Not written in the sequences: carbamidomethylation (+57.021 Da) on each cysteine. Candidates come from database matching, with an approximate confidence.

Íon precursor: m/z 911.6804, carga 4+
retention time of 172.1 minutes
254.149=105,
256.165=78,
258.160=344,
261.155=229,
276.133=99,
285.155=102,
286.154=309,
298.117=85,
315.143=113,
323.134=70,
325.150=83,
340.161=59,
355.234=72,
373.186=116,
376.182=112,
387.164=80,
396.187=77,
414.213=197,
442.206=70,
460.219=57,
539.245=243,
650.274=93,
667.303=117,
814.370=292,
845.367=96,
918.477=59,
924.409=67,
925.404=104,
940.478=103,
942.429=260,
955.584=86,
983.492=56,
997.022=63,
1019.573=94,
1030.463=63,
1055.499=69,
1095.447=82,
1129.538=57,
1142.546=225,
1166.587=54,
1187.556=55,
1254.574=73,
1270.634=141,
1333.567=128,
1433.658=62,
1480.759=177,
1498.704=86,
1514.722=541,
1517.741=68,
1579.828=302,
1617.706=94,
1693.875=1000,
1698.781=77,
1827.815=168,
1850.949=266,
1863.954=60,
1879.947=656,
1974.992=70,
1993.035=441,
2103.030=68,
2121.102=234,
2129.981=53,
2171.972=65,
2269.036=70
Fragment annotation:
mz,ion
261.155,y2
376.182,y3
539.245,y4
667.303,y5
814.370,y6
942.429,y7
1142.546,y9
1514.722,y12
286.154,b2
414.213,b3
2129.981,b18
1187.556,b20(2+)
650.274,y5-NH3
325.150,y5-H2O(2+)
925.404,y7-NH3
258.160,a2
285.155,int. VNA
373.186,int. PFQ
460.219,int. PFQS
Putative peptide: VWQVNAVTHSYWASFSHEPFQSIQFQYDNK, fairly high
Formula: C170H231N43O48; Calculated mass: 3642.6957 Da; Share of listed intensity explained: 36%; Bonds covered: 11 of 29; Organism: Schistosoma mansoni; Measured neutral mass: 3642.692 Da; Residues the ladder does not order: V1-W2, V4-E18, P19-F20, S22-I23, N29-K30

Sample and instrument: Sampled organism(s): Schistosoma mansoni. Recorded for this sample: material: male posterior third (back end); time: adult, 45 days after mouse infection; sex: male. Cleaved with trypsin.